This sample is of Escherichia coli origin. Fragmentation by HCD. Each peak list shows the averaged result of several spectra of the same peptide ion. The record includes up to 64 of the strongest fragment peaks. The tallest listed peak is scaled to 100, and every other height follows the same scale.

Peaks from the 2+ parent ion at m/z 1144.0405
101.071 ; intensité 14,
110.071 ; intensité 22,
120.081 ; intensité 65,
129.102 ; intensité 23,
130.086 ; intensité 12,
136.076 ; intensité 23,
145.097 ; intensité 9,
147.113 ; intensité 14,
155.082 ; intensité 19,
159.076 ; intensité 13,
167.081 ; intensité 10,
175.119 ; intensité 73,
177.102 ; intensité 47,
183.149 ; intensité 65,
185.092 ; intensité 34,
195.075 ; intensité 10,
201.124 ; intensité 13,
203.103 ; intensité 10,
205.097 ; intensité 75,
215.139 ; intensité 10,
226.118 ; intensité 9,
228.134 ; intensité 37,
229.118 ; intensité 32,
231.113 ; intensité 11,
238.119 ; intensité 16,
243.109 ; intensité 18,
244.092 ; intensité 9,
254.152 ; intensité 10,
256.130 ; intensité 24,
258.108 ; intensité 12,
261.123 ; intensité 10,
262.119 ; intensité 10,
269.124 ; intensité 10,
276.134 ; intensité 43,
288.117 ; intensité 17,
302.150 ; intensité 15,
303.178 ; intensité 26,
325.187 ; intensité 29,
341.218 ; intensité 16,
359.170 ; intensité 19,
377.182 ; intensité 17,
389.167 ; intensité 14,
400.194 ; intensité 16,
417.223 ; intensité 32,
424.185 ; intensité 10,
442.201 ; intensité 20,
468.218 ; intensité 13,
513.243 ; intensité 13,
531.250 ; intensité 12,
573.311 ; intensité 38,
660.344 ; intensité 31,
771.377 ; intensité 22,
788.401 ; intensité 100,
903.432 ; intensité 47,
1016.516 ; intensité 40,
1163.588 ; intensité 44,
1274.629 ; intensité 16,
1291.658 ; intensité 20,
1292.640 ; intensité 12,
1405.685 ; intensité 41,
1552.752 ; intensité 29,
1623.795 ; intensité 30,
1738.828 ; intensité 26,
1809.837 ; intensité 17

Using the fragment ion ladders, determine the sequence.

In neutral form, the 2+ precursor at m/z 1144.0405 has a mass of 2286.066 Da.

y series, C-terminal residue first, counted from water plus a proton (19.018):
y1 175.119: +156.101 = R
y2 303.178: +128.059 = Q
y3 417.223: +114.045 = N
y ion 573.311: +156.088 = a gap, perhaps R, or G + V
y ion 660.344: +87.033 = S
y ion 788.401: +128.057 = Q
y ion 903.432: +115.031 = D
y ion 1016.516: +113.084 = L/I
y ion 1163.588: +147.072 = F
y ion 1405.685: +242.097 = a gap, perhaps N + Q
y ion 1552.752: +147.067 = F
y ion 1623.795: +71.043 = A
y ion 1738.828: +115.033 = D
From the final y ion to the full peptide (MH+): 548.25 = unidentified residues

b series, reading in from the N-terminus, initial value a proton (1.007):
b2 205.097: +204.090 = a gap, perhaps F + G
b3 276.134: +71.037 = A
b4 377.182: +101.048 = T

Given the precursor mass, the b ion at 377.182 and the y ion at 1738.828 break bonds that are 172.07 apart: a gap, perhaps A + T

Combined: [204.090 Da]AT[172.07 Da]DAF[242.097 Da]FLDQS[156.088 Da]NQR. These steps give only the mass of each gap. L stands for leucine or isoleucine, which have the same mass.

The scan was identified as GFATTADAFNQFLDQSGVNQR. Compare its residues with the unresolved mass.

GF accounts for the 204.090 gap (calc. 204.090).
TA accounts for the 172.07 gap (calc. 172.085).
NQ accounts for the 242.097 gap (calc. 242.102).
GV accounts for the 156.088 gap (calc. 156.090).
Its calculated mass is 2286.067 Da, and the precursor gives 2286.066.

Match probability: 99%
Peaks accounted for: 788.401 -> y7, 205.097 -> b2, 175.119 -> y1, 120.081 -> immonium F, 177.102 -> a2, 903.432 -> y8, 1163.588 -> y10, 276.134 -> b3, 1405.685 -> y12, 1016.516 -> y9, 573.311 -> y5, 185.092 -> internal TT-H2O, 229.118 -> internal LD, 417.223 -> y3, 660.344 -> y6, 1623.795 -> y14, 1552.752 -> y13, 303.178 -> y2, 1738.828 -> y15, 771.377 -> y7-NH3, 359.170 -> b4-H2O, 243.109 -> internal NQ, 1809.837 -> y16, 377.182 -> b4, 288.117 -> internal TAD, 400.194 -> y3-NH3, 1274.629 -> y11-NH3, 101.071 -> immonium Q, 389.167 -> internal TTAD, 201.124 -> internal LD-CO, 531.250 -> b6-H2O, 258.108 -> internal ADA, 262.119 -> internal FN, 203.103 -> internal TT, 244.092 -> internal DQ